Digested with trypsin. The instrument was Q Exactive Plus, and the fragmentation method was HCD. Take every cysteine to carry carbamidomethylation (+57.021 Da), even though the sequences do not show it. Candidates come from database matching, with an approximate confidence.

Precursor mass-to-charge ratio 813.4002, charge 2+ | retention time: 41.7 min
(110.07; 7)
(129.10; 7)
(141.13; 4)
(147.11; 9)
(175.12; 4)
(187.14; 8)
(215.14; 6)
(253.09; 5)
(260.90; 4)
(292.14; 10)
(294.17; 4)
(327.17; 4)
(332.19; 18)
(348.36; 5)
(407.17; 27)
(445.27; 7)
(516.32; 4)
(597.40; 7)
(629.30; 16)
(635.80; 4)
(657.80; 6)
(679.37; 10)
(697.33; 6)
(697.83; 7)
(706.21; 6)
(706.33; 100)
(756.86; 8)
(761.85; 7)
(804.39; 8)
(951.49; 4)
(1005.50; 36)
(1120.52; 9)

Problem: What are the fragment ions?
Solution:
ion	m/z
H immonium	110.07
y_1-H2O	129.10
y_1	147.11
a_2	187.14
b_2	215.14
int HD	253.09
int PGH	292.14
y_3	332.19
int PGHD	407.17
y_4	445.27
y_5	516.32
y_11^2+	629.30
y_12^2+	657.80
y_6	679.37
y_13-H2O^2+	697.33
y_13-NH3^2+	697.83
y_13^2+	706.33
y_14^2+	756.86
precursor-H2O^2+	804.39
y_9	1005.50
y_10	1120.52

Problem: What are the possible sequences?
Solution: {"ITPGHDPNDYAIGQK": "99%"}

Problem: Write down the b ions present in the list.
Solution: b2.

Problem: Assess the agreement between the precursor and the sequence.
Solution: The theoretical value, m/z 813.3995, yields a relative error of +0.8 ppm.